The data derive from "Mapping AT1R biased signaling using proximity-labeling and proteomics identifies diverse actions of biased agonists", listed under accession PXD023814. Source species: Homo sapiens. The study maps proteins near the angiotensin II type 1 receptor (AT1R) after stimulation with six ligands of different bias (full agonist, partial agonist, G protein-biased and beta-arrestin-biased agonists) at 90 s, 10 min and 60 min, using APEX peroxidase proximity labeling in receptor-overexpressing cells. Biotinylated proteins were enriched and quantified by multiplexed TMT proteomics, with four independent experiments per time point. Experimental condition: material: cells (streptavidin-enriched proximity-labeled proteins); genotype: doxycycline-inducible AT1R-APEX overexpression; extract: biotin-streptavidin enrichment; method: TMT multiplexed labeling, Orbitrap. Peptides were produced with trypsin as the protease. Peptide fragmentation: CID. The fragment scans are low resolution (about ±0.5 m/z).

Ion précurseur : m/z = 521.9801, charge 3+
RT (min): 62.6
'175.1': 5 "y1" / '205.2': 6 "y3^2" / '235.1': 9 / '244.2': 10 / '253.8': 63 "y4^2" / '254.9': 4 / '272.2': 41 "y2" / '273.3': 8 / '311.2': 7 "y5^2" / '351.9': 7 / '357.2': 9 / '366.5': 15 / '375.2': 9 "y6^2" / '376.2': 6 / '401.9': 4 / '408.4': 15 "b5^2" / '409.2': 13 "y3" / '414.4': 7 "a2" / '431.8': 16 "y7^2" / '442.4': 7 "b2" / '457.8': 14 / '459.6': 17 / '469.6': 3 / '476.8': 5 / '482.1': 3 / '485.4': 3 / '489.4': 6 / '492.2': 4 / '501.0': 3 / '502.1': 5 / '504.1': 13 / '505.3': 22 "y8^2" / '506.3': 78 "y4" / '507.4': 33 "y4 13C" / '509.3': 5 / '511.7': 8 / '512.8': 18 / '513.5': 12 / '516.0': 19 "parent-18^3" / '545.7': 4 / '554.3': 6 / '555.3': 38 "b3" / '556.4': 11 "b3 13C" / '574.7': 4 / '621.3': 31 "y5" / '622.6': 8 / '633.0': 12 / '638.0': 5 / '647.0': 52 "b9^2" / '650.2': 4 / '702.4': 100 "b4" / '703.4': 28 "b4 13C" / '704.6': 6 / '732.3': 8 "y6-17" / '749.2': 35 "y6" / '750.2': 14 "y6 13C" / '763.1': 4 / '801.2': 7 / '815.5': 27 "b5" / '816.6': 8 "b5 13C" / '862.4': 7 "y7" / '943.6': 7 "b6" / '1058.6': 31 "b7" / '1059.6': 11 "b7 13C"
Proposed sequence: (tmt)-VLLFLQDPHPR (0.99)
Modifications: a TMT 6/10/11-plex tag on the N-terminus; Formula: C71[13C]4H119N18[15N]O17; Mass error: +3.1 ppm; Intensity explained: 75%; Bond coverage: 9 of 10; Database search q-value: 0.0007; Order not shown by the fragments: V1-L2